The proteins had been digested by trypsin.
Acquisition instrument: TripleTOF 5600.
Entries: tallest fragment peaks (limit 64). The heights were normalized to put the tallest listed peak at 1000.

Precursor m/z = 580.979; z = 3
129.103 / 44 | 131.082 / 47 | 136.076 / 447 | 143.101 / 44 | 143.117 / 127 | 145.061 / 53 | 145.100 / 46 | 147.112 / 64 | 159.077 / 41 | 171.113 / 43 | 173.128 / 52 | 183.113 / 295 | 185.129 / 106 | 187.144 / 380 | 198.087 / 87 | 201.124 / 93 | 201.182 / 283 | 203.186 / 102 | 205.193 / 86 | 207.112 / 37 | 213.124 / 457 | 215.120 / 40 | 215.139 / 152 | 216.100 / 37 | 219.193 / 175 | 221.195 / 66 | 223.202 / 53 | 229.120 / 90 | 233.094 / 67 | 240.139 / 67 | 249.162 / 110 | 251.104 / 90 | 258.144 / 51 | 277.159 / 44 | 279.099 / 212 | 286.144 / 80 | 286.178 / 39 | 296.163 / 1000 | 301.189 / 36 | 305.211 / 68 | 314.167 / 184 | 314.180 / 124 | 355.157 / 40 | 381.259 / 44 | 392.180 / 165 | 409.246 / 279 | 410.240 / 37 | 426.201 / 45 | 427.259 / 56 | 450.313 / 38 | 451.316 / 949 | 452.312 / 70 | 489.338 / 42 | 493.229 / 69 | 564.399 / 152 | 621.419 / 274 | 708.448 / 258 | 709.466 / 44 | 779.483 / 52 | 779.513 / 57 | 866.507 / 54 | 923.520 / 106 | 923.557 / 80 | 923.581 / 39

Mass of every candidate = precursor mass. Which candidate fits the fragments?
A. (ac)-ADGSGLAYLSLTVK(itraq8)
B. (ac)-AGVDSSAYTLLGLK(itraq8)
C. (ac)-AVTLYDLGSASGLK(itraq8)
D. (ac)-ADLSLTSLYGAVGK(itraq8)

(C)

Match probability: 0.99
Annotation: 131.082: SA-28 internal, 136.076: imm Y, 143.117: LG-28 internal, 145.061: GS internal, 159.077: SA internal, 171.113: LG internal, 173.128: VT-28 internal, 183.113: VT-18 internal, 185.129: a2, 187.144: TL-28 internal, 201.124: VT internal, 213.124: b2, 215.139: TL internal, 258.144: LGS internal, 286.178: a3, 296.163: b3-18, 305.211: whole tag, 314.167: b3, 392.180: LYD internal, 409.246: b4-18, 427.259: b4, 451.316: y1, 493.229: TLYD internal, 564.399: y2, 621.419: y3, 708.448: y4, 779.483: y5, 866.507: y6, 923.557: y7